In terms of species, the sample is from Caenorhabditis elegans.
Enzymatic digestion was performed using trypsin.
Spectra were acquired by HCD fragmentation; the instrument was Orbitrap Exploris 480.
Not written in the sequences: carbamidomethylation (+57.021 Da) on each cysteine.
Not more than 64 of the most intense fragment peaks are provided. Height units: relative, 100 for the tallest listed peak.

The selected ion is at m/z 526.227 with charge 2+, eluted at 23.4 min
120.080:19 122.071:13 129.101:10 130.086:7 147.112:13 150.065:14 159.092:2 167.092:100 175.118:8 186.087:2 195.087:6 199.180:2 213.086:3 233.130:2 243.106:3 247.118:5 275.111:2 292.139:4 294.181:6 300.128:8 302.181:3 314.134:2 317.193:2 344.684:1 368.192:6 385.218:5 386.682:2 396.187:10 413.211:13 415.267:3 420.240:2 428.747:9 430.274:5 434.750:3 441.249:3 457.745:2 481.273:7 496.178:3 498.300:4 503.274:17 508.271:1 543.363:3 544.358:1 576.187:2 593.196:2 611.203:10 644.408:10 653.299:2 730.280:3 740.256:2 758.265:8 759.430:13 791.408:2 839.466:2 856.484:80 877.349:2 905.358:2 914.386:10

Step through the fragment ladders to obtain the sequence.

Taking the precursor at m/z 526.227 with its charge of 2+, we get a neutral mass of 1050.439 Da.

y series read C-terminus first; origin at water plus a proton (19.018):
y1 147.112: +128.094 = K
y2 294.181: +147.069 = F
y3 441.249: +147.068 = F
y 914.386: +473.137 = unidentified residues
How far from the last y ion to MH+? 137.06 = H

The b series is read from the N-terminus and starts from a proton (1.007):
b2 195.087: +194.080 = a gap that could be G + H
b 496.178: +301.091 = a gap that could be D + W
b 611.203: +115.025 = D
b 758.265: +147.062 = F
MH+ less water exceeds the last b ion by 275.17, corresponding to a gap that could be F + K

Given the precursor mass, the b ion at 195.087 and the y ion at 914.386 break bonds that are 57.02 apart: G

That gives HG(301.091 Da)DFFK; these steps do not settle the rest.

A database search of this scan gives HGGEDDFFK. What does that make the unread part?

301.091 = GED (calculated 301.091)
Total: 1050.441 Da calculated, 1050.439 Da from the precursor.

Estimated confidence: firm, 99%
Marked peaks: 167.092 a2, 120.080 imm F, 147.112 y1, 611.203 b6, 914.386 y8, 129.101 y1-H2O, 758.265 b7, 130.086 y1-NH3, 294.181 y2, 195.087 b2, 441.249 y3, 496.178 b5, 730.280 a7, 593.196 b6-H2O, 653.299 y5-H2O, 740.256 b7-H2O